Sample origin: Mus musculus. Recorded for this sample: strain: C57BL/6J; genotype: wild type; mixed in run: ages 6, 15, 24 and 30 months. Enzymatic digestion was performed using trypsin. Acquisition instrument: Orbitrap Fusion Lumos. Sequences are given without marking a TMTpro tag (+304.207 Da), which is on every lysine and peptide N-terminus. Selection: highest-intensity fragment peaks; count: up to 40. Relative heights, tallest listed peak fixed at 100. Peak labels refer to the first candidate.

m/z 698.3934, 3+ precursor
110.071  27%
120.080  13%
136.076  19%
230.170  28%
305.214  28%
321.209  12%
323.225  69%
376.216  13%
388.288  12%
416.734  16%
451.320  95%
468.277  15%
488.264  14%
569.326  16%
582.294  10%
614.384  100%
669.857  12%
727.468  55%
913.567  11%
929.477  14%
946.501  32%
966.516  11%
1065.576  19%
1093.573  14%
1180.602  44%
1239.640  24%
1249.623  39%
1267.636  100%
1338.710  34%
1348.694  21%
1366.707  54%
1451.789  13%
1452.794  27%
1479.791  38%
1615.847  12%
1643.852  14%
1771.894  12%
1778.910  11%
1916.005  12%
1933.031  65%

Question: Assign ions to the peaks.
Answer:
* 120.080 = imm F
* 136.076 = imm Y
* 305.214 = intact tag
* 416.734 = b4^2
* 451.320 = y1
* 582.294 = b7-17^2
* 614.384 = y2
* 727.468 = y3
* 913.567 = y5
* 929.477 = b5-17
* 946.501 = b5
* 1065.576 = a6
* 1093.573 = b6
* 1180.602 = b7
* 1239.640 = a8
* 1249.623 = b8-18
* 1267.636 = b8
* 1338.710 = a9
* 1348.694 = b9-18
* 1366.707 = b9
* 1451.789 = a10
* 1479.791 = b10

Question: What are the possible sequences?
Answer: RNQENFSSVLYK
Certainty: high, 99%
Alternative assignments: none in contention